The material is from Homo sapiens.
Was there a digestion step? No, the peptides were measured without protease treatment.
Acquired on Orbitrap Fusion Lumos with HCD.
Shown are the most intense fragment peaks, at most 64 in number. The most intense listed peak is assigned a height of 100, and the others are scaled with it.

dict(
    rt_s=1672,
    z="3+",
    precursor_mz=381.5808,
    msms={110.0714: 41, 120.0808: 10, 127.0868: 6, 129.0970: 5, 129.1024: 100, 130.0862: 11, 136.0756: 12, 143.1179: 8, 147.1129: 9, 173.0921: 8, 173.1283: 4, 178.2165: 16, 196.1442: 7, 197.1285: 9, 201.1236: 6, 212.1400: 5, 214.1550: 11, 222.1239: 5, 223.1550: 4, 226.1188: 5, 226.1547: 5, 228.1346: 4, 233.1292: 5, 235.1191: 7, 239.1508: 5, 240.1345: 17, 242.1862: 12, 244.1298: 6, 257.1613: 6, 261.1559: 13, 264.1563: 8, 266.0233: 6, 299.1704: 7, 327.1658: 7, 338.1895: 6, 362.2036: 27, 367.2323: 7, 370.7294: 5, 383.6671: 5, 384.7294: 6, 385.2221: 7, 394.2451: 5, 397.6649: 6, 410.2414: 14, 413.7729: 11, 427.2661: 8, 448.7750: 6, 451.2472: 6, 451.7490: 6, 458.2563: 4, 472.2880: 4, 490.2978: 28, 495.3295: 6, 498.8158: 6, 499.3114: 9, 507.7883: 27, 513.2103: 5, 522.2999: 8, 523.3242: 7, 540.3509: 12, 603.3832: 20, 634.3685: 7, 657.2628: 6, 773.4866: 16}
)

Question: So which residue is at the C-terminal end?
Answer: K, lysine.

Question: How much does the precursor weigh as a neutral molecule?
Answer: (m/z − 1.00728) × 3 = 1141.721 Da.

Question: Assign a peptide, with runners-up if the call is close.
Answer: KQIGIIKTNK (very high, 99%)

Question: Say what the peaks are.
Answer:
120.08	b2-H2O²⁺
129.10	y1-H2O
130.09	y1-NH3
147.11	y1
173.09	y3-NH3²⁺
239.15	b2-H2O
240.13	b2-NH3
244.13	y2-NH3
257.16	b2
261.16	y2
299.17	int(QIG)
362.20	y3
410.24	b4-NH3
427.27	b4
472.29	y4-H2O
490.30	y4
498.82	b9²⁺
499.31	y9-NH3²⁺
523.32	b5-NH3
540.35	b5
603.38	y5
773.49	y7

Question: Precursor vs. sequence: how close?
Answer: A theoretical m/z of 381.5800 puts the error at +2.0 ppm.

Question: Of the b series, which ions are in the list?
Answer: b2, b4, b5 and b9.

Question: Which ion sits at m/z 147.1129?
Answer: m/z 147.1129 is assigned as y1, that is, the last residue (K), charge 1+.

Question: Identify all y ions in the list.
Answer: y1, y2, y3, y4, y5 and y7.